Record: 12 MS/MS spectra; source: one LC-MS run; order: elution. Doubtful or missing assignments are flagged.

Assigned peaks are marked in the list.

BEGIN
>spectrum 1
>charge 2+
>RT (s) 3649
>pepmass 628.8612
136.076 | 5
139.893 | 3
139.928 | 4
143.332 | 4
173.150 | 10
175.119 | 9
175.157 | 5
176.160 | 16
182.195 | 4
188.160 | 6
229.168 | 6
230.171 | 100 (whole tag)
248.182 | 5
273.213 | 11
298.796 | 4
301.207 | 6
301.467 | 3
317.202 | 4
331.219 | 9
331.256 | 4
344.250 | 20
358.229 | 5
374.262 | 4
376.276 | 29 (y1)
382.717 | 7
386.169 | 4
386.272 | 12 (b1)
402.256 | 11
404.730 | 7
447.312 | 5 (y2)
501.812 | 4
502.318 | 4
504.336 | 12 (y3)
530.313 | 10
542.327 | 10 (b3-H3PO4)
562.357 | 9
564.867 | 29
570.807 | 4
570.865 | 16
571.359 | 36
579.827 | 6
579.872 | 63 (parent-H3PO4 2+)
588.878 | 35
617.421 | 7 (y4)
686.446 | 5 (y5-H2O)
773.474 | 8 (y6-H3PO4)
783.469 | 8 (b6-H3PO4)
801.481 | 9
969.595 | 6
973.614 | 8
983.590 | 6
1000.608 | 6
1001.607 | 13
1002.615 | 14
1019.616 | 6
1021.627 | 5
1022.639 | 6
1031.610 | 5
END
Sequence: [+229.1629]-RS[+79.9663]SIGAK[+229.1629], probability 0.60; else [+229.1629]-RSS[+79.9663]LGAK[+229.1629], probability 0.30; else [+229.1629]-RS[+79.9663]SLGAK[+229.1629], probability 0.10
Neutral mass: 1255.708 Da

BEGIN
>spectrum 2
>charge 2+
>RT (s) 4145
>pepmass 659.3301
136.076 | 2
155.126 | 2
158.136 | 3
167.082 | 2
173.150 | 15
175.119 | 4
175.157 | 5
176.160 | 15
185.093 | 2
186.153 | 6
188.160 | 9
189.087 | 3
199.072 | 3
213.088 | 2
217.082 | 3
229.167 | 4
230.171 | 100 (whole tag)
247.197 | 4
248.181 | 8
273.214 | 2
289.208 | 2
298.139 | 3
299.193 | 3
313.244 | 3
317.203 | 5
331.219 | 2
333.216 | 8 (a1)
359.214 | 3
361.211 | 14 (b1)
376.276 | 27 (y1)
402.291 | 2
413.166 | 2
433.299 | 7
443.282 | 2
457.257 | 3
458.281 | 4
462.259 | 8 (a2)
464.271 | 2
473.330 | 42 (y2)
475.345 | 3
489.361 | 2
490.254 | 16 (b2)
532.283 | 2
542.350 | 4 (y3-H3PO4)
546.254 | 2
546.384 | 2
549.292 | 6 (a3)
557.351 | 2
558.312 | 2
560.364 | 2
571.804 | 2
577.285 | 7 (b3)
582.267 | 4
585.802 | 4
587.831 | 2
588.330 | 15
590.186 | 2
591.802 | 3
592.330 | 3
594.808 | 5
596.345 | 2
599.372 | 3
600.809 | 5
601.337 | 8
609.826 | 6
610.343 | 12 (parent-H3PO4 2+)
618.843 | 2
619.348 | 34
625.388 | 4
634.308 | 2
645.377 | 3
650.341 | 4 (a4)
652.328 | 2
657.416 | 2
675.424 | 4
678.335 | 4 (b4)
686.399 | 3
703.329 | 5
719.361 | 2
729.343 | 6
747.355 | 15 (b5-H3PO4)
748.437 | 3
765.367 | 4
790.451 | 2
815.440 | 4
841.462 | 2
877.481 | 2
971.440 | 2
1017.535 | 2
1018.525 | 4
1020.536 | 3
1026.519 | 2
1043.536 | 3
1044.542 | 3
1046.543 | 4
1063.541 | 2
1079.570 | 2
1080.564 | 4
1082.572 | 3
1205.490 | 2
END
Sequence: [+229.1629]-MESTS[+79.9663]PK[+229.1629], probability 0.90; else [+229.1629]-MEST[+79.9663]SPK[+229.1629], probability 0.05
The fragments leave the site open.
Neutral mass: 1316.646 Da

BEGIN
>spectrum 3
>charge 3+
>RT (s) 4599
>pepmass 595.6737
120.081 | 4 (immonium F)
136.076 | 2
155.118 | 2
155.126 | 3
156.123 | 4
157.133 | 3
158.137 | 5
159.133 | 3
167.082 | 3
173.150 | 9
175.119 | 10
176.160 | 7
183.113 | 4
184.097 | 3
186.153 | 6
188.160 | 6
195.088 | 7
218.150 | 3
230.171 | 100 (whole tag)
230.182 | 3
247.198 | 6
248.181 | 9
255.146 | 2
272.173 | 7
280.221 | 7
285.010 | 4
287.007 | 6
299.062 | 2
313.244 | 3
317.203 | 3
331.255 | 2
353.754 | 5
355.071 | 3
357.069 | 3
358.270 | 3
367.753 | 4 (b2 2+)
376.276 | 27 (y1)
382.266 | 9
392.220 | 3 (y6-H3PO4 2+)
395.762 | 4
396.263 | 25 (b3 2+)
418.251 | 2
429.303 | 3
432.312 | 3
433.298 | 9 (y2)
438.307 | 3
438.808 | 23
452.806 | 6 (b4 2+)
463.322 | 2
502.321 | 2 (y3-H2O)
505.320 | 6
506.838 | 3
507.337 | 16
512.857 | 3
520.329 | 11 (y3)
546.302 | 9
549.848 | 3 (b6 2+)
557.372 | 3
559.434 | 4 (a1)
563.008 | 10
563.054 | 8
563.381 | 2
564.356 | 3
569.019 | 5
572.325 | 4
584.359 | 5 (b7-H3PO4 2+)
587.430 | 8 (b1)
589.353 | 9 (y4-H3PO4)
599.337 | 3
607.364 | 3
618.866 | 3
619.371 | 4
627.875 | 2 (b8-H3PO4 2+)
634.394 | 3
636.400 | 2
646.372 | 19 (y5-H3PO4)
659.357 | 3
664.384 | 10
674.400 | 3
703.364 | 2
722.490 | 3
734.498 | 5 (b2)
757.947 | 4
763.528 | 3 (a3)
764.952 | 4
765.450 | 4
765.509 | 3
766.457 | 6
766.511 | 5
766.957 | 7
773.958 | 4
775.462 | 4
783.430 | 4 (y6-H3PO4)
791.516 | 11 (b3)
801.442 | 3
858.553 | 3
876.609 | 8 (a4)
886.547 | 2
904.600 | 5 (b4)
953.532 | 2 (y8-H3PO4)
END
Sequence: [+229.1629]-K[+229.1629]FGLHGS[+79.9663]SGK[+229.1629], probability 0.98
Neutral mass: 1783.999 Da

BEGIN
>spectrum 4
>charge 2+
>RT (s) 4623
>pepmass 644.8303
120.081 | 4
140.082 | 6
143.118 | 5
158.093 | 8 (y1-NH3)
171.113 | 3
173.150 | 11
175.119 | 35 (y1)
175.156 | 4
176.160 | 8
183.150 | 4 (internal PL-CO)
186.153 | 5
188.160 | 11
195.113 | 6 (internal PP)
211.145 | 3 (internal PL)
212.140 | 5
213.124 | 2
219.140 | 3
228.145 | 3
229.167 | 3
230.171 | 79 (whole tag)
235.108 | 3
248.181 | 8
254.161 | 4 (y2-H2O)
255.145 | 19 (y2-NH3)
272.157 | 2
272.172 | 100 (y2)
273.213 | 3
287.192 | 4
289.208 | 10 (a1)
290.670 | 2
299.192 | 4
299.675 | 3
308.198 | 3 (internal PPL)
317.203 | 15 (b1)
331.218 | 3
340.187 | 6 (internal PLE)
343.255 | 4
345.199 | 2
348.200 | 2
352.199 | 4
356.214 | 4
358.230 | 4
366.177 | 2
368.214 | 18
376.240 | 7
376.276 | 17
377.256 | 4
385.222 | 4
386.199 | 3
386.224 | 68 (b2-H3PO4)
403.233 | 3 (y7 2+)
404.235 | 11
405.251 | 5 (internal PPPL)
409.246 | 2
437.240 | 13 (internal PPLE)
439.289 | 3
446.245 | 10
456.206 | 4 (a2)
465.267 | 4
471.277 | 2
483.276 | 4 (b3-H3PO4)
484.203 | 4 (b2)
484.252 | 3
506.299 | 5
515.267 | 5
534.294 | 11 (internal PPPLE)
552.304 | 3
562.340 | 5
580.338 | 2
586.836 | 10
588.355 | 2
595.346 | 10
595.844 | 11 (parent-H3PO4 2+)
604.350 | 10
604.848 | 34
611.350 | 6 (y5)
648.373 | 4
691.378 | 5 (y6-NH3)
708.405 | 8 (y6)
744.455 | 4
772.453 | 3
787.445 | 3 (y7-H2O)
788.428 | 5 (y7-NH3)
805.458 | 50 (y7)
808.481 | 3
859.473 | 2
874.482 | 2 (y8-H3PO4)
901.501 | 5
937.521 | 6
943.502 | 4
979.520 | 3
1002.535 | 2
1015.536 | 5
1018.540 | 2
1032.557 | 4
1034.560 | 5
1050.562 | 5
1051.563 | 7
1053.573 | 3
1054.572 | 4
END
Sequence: [+229.1629]-SS[+79.9663]PPPLEPR, probability 0.99
Neutral mass: 1287.646 Da

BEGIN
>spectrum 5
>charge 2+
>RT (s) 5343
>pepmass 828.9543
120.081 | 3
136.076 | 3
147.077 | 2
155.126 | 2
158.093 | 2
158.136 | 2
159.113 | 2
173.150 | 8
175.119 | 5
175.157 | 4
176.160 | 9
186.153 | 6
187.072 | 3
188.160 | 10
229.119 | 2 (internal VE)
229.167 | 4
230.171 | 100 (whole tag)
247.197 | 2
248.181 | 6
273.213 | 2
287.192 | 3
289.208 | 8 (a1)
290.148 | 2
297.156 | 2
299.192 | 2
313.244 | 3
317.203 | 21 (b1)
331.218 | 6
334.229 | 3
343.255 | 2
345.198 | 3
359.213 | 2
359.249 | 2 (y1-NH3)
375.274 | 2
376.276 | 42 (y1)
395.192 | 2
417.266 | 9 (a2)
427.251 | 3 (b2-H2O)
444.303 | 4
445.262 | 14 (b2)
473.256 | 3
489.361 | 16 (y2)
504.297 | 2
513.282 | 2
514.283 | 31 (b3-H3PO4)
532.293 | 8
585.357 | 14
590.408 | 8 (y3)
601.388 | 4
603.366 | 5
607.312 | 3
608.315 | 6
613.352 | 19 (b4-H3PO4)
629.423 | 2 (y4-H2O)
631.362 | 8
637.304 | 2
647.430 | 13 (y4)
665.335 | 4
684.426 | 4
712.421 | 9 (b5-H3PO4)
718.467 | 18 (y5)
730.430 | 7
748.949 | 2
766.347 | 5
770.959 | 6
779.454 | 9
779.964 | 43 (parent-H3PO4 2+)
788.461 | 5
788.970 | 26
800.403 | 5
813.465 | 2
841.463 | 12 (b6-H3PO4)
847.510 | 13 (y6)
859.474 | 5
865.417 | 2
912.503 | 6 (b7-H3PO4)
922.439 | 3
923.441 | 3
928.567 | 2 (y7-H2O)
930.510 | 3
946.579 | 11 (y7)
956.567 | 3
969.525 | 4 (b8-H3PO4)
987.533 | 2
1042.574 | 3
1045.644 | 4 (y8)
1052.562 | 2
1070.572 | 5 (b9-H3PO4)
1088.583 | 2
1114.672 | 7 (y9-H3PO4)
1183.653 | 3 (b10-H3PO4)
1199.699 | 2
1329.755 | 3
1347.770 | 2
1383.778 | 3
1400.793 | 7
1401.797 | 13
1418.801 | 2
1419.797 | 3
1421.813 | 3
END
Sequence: [+229.1629]-SQS[+79.9663]VVEAGTLK[+229.1629], probability 0.99
Neutral mass: 1655.894 Da

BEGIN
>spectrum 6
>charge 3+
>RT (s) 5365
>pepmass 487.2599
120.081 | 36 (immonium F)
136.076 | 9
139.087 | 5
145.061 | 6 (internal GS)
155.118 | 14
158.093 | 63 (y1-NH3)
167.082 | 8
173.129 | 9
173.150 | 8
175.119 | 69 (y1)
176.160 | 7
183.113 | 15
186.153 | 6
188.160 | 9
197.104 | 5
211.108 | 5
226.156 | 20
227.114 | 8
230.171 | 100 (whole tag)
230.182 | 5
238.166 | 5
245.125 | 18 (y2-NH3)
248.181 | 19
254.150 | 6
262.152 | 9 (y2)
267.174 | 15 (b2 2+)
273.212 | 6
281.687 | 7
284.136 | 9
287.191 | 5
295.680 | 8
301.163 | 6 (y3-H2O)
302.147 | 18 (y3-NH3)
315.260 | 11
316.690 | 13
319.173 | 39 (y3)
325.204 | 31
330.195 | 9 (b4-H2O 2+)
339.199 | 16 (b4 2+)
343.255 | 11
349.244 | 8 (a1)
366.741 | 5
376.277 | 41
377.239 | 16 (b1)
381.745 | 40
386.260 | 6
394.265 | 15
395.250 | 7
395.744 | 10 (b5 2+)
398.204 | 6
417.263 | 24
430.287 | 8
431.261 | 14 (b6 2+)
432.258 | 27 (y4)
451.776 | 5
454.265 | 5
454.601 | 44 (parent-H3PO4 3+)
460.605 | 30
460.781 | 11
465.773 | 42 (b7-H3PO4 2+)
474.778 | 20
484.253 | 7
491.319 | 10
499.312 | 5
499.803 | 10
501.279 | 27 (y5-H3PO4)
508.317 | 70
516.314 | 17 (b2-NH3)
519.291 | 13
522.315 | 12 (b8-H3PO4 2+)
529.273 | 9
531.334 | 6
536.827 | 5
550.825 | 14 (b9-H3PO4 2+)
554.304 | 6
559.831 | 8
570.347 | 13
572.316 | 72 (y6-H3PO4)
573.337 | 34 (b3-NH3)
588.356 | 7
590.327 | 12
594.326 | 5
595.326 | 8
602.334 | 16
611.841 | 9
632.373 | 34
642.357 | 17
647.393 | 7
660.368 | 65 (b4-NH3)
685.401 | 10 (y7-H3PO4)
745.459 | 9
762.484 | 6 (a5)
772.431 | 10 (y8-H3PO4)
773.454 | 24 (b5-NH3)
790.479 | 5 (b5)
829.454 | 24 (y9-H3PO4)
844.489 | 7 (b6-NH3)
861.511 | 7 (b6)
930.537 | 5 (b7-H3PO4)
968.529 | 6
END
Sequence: [+229.1629]-FRGSLAS[+79.9663]LGSR, probability 0.99
Neutral mass: 1458.758 Da

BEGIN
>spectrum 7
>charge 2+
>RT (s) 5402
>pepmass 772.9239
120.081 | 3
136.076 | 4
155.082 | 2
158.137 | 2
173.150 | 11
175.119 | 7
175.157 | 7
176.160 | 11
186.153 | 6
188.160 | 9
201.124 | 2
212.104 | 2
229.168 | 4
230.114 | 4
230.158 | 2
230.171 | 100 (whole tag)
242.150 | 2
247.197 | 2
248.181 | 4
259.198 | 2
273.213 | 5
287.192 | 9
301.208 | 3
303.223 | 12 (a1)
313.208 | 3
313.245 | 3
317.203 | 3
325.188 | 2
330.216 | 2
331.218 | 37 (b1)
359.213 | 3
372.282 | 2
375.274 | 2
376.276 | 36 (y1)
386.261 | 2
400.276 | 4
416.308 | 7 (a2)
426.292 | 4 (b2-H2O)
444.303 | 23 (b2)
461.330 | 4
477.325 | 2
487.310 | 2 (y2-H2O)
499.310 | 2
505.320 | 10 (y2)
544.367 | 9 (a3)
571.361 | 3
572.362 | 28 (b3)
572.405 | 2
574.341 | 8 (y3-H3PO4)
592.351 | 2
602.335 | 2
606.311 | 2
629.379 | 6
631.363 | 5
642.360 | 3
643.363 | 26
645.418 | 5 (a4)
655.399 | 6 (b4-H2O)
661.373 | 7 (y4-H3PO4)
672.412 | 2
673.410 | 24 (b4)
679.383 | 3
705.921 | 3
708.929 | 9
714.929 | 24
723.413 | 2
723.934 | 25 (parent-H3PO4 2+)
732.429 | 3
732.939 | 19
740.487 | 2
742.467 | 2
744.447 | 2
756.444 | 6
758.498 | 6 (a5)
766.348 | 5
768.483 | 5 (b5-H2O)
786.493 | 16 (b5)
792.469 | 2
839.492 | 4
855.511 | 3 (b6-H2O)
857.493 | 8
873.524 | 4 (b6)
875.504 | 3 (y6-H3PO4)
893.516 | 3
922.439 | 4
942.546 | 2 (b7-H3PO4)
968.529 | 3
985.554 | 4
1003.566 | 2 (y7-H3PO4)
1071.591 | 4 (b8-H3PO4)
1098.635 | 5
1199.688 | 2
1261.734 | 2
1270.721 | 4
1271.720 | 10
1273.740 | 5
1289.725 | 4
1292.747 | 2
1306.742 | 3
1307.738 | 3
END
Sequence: [+229.1629]-TLQTLSS[+79.9663]EK[+229.1629], probability 0.75; else [+229.1629]-TLQTLS[+79.9663]SEK[+229.1629], probability 0.20
The fragments leave the site open.
Neutral mass: 1543.833 Da

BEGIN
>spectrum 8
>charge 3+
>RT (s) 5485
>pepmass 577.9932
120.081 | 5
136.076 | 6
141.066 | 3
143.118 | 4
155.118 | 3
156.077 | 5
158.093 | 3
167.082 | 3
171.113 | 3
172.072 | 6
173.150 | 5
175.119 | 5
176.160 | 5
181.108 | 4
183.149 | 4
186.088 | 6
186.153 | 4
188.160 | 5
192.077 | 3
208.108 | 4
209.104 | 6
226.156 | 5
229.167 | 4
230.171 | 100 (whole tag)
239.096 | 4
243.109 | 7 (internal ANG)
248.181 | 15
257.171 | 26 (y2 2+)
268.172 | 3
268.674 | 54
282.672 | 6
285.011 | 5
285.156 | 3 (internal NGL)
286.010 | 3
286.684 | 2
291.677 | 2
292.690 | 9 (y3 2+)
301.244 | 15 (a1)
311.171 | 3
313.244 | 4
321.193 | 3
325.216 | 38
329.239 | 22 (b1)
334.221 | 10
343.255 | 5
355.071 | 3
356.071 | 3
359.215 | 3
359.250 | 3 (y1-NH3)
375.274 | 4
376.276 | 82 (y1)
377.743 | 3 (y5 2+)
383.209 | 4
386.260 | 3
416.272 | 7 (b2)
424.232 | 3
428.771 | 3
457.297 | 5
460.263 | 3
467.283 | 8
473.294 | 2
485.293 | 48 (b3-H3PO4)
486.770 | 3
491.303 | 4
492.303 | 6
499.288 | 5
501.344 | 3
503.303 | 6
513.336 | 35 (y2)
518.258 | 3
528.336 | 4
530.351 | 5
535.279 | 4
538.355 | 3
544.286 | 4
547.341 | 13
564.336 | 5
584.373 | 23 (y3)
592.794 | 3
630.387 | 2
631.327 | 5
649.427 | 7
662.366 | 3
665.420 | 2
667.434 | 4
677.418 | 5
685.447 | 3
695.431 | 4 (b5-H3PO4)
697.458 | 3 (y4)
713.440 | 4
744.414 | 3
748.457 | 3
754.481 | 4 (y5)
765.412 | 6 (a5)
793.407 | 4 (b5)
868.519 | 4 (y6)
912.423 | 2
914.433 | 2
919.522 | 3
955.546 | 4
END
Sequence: [+229.1629]-VSS[+79.9663]PIANGLAHK[+229.1629], probability 0.99
Neutral mass: 1730.958 Da

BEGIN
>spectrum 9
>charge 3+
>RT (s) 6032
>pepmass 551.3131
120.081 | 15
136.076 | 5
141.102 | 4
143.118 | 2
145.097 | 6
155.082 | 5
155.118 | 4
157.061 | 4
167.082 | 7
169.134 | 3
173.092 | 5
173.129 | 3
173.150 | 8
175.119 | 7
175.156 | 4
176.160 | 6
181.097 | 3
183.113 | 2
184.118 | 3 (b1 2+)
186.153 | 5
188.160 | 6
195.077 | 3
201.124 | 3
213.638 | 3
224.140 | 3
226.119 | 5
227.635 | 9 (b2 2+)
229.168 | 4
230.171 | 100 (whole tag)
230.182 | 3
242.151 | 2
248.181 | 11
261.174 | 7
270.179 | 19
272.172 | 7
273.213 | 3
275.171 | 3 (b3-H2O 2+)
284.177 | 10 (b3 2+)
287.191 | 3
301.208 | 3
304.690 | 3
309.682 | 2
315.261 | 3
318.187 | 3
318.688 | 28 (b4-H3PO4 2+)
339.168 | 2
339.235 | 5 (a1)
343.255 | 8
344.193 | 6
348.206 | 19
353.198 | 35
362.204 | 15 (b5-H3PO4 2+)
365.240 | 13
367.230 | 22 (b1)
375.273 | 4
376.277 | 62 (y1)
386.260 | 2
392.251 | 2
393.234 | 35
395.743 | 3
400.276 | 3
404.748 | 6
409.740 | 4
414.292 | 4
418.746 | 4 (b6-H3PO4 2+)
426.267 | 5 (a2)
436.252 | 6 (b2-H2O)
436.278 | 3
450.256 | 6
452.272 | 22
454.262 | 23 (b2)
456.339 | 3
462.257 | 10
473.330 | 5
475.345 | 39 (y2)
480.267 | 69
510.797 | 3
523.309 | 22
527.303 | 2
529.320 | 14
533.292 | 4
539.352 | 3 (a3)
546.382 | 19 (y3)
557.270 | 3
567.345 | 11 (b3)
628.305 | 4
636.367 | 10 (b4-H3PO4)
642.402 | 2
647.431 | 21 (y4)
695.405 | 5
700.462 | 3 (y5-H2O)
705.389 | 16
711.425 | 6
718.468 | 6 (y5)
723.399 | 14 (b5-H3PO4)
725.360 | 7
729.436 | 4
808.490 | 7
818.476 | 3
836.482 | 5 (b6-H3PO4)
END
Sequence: [+229.1629]-HSLS[+79.9663]SLATAVK[+229.1629], probability 0.95
Neutral mass: 1650.917 Da

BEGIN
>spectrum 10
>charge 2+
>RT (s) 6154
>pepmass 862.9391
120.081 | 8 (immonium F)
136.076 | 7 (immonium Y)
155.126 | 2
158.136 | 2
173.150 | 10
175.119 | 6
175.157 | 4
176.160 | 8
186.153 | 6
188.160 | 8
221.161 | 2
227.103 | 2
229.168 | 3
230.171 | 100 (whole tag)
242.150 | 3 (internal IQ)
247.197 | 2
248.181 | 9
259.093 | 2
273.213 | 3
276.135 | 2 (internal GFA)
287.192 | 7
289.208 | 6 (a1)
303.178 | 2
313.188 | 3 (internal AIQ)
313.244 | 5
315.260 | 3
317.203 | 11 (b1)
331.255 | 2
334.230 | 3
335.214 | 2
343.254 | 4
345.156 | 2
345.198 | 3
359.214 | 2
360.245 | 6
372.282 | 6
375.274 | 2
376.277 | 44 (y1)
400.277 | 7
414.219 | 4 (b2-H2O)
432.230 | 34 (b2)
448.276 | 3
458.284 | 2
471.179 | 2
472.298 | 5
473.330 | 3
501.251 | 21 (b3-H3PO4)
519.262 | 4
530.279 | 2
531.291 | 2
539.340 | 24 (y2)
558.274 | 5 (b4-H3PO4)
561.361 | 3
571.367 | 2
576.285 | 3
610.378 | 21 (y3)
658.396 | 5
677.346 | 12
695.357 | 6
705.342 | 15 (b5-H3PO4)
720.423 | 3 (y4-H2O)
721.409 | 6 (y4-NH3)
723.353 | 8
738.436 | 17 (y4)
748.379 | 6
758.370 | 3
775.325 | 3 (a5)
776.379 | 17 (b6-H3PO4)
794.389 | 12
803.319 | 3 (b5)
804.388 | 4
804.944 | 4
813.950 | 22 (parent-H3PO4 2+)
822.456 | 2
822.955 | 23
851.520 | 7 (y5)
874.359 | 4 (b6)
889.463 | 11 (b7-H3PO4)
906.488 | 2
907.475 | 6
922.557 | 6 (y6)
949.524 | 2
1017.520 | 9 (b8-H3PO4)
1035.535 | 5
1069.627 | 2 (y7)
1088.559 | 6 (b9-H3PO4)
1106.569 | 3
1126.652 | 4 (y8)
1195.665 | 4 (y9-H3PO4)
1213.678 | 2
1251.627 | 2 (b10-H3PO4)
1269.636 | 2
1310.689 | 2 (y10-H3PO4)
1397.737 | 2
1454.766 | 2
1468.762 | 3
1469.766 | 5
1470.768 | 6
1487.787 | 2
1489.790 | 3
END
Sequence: [+229.1629]-SDS[+79.9663]GFAIQAYK[+229.1629], probability 0.99
Neutral mass: 1723.864 Da

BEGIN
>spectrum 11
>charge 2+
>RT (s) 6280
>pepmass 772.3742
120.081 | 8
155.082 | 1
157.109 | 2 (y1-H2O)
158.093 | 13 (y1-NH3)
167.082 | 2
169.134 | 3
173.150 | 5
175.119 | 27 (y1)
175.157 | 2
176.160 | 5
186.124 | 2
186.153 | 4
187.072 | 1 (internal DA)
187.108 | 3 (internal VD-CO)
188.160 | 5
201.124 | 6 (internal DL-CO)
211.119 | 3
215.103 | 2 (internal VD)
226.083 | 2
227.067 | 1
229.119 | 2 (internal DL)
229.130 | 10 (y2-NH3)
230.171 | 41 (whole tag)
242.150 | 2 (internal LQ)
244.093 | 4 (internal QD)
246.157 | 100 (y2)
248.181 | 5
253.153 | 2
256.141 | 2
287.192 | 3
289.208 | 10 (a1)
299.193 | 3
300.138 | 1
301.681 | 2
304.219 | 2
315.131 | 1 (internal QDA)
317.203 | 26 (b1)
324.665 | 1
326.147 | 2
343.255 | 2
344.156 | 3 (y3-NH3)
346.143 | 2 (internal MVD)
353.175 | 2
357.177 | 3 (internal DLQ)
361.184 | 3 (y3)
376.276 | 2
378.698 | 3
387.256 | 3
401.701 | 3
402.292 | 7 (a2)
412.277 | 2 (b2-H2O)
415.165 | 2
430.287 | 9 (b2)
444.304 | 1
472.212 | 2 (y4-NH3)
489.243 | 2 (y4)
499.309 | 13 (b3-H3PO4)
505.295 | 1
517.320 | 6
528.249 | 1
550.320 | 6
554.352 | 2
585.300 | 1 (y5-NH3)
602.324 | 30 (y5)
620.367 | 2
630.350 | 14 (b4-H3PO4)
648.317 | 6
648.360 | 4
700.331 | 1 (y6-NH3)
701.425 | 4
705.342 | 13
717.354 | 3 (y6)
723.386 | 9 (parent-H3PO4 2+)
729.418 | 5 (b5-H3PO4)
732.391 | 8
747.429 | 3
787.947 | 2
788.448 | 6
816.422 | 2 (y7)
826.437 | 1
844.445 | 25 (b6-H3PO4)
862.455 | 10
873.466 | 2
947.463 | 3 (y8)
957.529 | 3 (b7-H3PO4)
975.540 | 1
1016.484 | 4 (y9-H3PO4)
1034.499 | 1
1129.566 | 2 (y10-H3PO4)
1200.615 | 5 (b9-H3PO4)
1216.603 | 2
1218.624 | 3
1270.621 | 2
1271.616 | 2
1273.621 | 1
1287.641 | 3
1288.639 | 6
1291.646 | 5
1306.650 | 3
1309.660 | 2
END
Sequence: [+229.1629]-SLS[+79.9663]MVDLQDAR, probability 0.99
Neutral mass: 1542.734 Da

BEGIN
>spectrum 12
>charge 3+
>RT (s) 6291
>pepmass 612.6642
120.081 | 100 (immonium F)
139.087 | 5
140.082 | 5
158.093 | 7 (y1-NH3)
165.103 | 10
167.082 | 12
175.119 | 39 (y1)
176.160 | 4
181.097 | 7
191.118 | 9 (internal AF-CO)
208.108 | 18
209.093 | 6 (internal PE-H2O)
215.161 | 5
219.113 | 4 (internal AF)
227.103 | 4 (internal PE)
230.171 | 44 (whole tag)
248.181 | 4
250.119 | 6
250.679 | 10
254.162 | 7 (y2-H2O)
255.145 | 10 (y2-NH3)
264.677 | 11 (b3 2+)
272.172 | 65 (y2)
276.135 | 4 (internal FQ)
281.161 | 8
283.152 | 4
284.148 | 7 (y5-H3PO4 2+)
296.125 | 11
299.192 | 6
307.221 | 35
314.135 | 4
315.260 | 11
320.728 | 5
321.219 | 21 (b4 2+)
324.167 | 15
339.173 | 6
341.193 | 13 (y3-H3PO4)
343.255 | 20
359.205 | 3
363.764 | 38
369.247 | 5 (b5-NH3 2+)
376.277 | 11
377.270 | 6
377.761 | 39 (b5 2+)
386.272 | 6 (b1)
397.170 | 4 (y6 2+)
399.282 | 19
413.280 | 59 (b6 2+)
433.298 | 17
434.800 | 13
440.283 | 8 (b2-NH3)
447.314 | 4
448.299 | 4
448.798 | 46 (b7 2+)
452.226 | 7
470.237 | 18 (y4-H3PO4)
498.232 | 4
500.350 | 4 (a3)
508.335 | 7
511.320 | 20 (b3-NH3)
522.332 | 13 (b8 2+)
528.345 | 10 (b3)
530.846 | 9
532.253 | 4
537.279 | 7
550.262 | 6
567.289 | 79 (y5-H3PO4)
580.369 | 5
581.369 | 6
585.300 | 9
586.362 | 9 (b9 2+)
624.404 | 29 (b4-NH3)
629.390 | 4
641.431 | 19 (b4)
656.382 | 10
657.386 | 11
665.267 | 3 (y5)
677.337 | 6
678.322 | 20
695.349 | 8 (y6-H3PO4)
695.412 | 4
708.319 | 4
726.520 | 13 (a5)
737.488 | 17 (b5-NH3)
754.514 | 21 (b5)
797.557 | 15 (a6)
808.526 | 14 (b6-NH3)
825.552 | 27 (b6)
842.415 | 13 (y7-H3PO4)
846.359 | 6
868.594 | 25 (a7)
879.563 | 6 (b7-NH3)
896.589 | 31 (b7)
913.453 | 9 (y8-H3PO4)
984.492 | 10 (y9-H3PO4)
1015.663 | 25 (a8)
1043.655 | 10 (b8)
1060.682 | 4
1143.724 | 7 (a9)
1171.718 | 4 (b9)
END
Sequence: [+229.1629]-RAALLAAFQPES[+79.9663]PR, probability 0.99
Neutral mass: 1834.971 Da

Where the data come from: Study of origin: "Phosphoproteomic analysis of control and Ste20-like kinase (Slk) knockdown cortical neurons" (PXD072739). The sample was sourced from Mus musculus. The study asks which phosphorylation sites in mouse cortical neurons depend on the kinase SLK. Cultured neurons were transduced with control or shRNA against Slk lentivirus (5 replicates each), TMT10plex-labelled, combined, phospho-enriched and fractionated, so each run holds all conditions mixed. Recorded for this sample: material: cultured cortical neurons; time: 14-15 days in vitro; medium: Basal Medium Eagle with B-27, FBS, glucose, L-glutamine; extract: phosphopeptide enrichment; mixed conditions: control vector (channels 126-128C) and Slk knockdown shRNA (channels 129N-131). The proteins had been digested by trypsin. Mass spectrometer Q Exactive, fragmentation HCD.